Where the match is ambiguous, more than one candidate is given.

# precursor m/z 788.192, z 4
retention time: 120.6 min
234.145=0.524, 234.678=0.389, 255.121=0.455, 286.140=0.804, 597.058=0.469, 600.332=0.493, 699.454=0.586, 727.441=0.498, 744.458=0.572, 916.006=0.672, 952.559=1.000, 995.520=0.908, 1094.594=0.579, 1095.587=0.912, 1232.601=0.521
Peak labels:
* 234.15 = y2 +SK
* 744.46 = y7
* 952.56 = y9 +AH
* 995.52 = b9
* 1094.59 = b10 +V
* 727.44 = y7-NH3
Candidates:
1) AVLSKEYGFVLLTGAASFIMVAHLAINVSK [60%]
2) another sequence or form [40%]
Measured neutral mass: 3148.739 Da

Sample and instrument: Sample source (organism): Homo sapiens. The study follows how protein lysine acetylation changes as human SGBS preadipocytes differentiate into mature adipocytes. Cells were sampled at the start of differentiation (day 0), at an intermediate stage (day 6) and at the end (day 12), in triplicate. Acetylated peptides were enriched and measured by label-free proteomics alongside the complementary proteome. Protease: trypsin. The data come from Q Exactive HF.